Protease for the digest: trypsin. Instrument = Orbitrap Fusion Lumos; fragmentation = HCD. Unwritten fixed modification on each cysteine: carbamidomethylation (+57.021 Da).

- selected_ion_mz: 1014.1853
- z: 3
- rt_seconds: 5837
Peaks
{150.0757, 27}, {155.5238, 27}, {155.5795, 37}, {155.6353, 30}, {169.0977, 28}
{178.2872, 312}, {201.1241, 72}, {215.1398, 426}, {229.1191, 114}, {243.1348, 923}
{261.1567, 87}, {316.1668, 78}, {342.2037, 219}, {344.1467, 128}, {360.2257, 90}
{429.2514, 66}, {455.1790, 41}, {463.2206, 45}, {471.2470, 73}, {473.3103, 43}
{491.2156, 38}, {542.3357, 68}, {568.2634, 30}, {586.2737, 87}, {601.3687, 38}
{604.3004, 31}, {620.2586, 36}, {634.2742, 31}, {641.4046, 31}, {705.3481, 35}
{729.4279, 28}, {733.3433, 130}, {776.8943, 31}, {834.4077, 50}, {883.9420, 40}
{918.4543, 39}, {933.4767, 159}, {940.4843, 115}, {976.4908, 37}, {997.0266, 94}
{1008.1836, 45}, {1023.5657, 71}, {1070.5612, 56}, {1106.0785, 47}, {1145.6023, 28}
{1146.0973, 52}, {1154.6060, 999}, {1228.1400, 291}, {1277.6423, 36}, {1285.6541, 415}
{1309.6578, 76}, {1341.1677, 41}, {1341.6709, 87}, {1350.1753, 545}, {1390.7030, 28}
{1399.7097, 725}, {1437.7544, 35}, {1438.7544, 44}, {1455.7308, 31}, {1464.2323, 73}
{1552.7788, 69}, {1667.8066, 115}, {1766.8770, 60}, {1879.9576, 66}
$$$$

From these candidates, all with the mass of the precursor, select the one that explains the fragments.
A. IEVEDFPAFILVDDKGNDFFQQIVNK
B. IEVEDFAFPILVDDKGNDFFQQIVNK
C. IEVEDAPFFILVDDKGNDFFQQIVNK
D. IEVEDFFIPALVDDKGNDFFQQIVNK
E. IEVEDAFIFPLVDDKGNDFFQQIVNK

IEVEDFPAFILVDDKGNDFFQQIVNK, choice A. Matched b and y ions: 32 for A, 30 for B, 29 for C, 29 for D and 27 for E.

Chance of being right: 99%
Peak identities: 1154.61 (y20²⁺) | 243.13 (b2) | 1399.71 (y24²⁺) | 1350.18 (y23²⁺) | 215.14 (a2) | 1285.65 (y22²⁺) | 1228.14 (y21²⁺) | 342.20 (b3) | 933.48 (y24³⁺) | 733.34 (b6) | 344.15 (VED internal) | 1667.81 (y14) | 940.48 (y16²⁺) | 229.12 (EV internal) | 997.03 (y17²⁺) | 360.23 (y3) | 1341.67 (y23-NH3²⁺) | 586.27 (b5) | 261.16 (y2) | 316.17 (FPA internal) | 1309.66 (y11) | 1464.23 (y25²⁺) | 471.25 (b4) | 201.12 (EV-CO internal) | 1023.57 (y8) | 1552.78 (y13) | 542.34 (PAFIL internal) | 1879.96 (y16) | 429.25 (PAFI internal) | 1766.88 (y15) | 1070.56 (y18²⁺) | 1146.10 (y20-NH3²⁺) | 834.41 (y14²⁺) | 1106.08 (y19²⁺) | 1008.18 (parent-H2O³⁺) | 1438.75 (y12 M+1) | 473.31 (y4) | 1341.17 (b23²⁺) | 883.94 (y15²⁺) | 491.22 (VEDF internal) | 601.37 (y5) | 976.49 (y25³⁺) | 705.35 (a6) | 1437.75 (y12) | 1455.73 (y25-NH3²⁺) | 776.89 (y13²⁺) | 641.40 (PAFILV internal) | 568.26 (b5-H2O) | 169.10 (PA internal) | 1145.60 (y20-H2O²⁺) | 1390.70 (b24²⁺) | 729.43 (y6)